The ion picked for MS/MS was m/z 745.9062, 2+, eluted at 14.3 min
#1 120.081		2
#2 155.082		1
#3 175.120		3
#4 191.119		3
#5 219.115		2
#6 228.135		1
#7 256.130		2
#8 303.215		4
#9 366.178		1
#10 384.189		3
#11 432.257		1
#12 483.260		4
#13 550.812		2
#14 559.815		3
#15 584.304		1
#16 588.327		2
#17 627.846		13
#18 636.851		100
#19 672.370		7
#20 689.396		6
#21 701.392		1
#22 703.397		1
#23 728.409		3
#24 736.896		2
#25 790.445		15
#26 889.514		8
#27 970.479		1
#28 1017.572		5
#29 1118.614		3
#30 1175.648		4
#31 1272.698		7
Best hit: FAPGTQVTGTVEKR, probability 0.99
Modifications: none | Chemical formula: C65H107N19O21 | Monoisotopic mass: 1489.7889 Da | Intensity explained: 96% | Bonds covered: 11 of 13 | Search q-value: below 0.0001 | Protein match: Ribosomal protein S1, putative (DVU_1469, Q72C15) | Organism: Nitratidesulfovibrio vulgaris | Measured neutral mass: 1489.798 Da | Stretches of unproven order: G9-V11
Ions assigned: 636.851 [y12++], 790.445 [y7+], 627.846 [y12-H2O++], 889.514 [y8+], 1272.698 [y12+], 672.370 [y13++], 689.396 [y6+], 1017.572 [y9+], 483.260 [internal PGTQV], 303.215 [y2+], 1175.648 [y11+], 384.189 [internal PGTQ], 559.815 [y10++], 175.120 [y1+], 191.119 [a2+], 1118.614 [y10+], 219.115 [b2+], 256.130 [internal PGT], 120.081 [immonium F], 588.327 [y11++], 550.812 [y10-H2O++], 736.896 [prec-H2O++], 584.304 [internal PGTQVT], 155.082 [internal PG], 432.257 [y3+], 228.135 [internal QV]

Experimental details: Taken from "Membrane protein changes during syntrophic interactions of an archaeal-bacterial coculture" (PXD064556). Species listed for the study: Nitratidesulfovibrio vulgaris str. Hildenborough and Methanococcus maripaludis S2. Conditions of this sample: material: whole cells; medium: CCMA medium, anaerobic, 37 °C; time: stationary phase. The digest was prepared with trypsin. For these measurements the instrument was Orbitrap Exploris 480 and fragmentation was done by HCD.